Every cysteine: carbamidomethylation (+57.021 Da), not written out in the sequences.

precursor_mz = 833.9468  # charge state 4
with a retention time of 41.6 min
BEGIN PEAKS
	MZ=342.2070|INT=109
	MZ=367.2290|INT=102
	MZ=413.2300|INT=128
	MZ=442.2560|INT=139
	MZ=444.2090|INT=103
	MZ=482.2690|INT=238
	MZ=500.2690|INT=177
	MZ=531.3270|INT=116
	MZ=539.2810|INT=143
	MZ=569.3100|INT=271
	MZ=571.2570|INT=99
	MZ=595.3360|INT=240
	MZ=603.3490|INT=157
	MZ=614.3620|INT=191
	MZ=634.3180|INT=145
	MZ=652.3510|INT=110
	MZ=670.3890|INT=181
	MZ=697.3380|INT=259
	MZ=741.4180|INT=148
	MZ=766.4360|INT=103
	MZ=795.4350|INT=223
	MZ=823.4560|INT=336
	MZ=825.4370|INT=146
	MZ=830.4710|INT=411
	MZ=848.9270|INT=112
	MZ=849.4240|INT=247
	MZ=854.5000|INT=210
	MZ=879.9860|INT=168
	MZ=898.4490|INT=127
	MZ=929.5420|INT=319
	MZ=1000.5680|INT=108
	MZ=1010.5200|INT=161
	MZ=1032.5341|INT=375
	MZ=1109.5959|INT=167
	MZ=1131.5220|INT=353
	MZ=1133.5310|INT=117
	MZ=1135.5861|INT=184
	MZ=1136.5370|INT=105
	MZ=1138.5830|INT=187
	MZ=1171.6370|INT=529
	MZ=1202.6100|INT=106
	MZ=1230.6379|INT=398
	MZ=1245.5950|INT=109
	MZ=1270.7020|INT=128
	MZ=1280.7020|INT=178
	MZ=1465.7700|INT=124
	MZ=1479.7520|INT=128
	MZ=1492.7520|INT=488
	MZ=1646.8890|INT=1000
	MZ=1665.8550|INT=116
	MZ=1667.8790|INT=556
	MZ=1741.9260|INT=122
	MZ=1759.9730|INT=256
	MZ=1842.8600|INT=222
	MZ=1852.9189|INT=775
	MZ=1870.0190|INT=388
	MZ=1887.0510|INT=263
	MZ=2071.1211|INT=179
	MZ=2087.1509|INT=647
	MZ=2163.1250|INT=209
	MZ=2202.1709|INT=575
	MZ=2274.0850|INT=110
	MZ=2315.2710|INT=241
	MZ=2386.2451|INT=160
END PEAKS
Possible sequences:
#1 KNPREDYLDVYVFGVGPLVNQVNINALASK, 0.90
Modifications: none | Elemental formula: C151H238N40O45 | Intensity explained: 27% | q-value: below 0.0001 | Measured neutral mass: 3331.758 Da | Order not shown by the fragments: K1-D9, V10-Y11, F13-G14, P17-L18, N23-I24, N25-K30
Interpreted peaks:
603.35 y6
830.47 y8 +NI
929.54 y9 +V
1171.64 y11 +NQ
1270.70 y12 +V
1131.52 b9
697.34 b11++ +VY
1492.75 b12 +V
848.93 b14++ +FG
898.45 b15++ +V
1852.92 b16 +G
1138.58 b20++
1202.61 b21++ +Q
2386.25 b21-H2O
Likely also present: ALLDSLQLGPDSLTVHLIHEVTK/3 at m/z 833.80, with b5 500.27, b8 854.50, b18 1887.05, y19 2087.15, y20 2202.17

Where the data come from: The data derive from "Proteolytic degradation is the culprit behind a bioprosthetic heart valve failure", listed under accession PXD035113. Source species: Homo sapiens. The protease used was trypsin. Instrument used: maXis.